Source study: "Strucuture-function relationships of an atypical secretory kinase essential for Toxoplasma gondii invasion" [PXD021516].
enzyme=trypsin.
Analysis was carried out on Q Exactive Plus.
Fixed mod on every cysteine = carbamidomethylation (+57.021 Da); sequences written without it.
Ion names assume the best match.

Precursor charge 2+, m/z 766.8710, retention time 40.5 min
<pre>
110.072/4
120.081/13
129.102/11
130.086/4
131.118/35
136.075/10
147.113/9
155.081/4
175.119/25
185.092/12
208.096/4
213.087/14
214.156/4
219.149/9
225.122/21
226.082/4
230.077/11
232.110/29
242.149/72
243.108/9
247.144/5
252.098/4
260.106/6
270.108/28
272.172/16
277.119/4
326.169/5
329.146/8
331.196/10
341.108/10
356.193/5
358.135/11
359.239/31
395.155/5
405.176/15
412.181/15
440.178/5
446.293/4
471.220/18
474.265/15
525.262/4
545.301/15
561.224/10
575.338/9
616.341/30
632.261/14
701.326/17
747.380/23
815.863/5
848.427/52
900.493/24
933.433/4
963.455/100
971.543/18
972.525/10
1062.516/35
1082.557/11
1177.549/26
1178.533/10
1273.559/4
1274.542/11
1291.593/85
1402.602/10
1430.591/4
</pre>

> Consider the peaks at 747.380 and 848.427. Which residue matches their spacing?
The two peaks differ by 101.047; this matches threonine (T), residue mass 101.048.

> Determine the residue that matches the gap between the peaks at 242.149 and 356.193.
Between the peaks lies a gap of 114.044, matching asparagine (N), for which the residue mass is 114.043.

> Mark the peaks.
  175.12 y1
  359.24 y3
  474.27 y4
  545.30 y5
  616.34 y6
  747.38 y7
  848.43 y8
  963.46 y9
  1062.52 y10
  1177.55 y11
  1291.59 y12
  242.15 b2
  356.19 b3
  471.22 b4
  701.33 y13-H2O++
  225.12 b2-NH3
  214.16 a2
  230.08 internal-ND
  243.11 internal-QN
  329.15 internal-NDV
  358.14 internal-QND

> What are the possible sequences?
- IQNDVDTMAADALR - 99%

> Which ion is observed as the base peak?
Peak m/z 963.455 -> y9: the last 9 residues (DTMAADALR), charge 1+.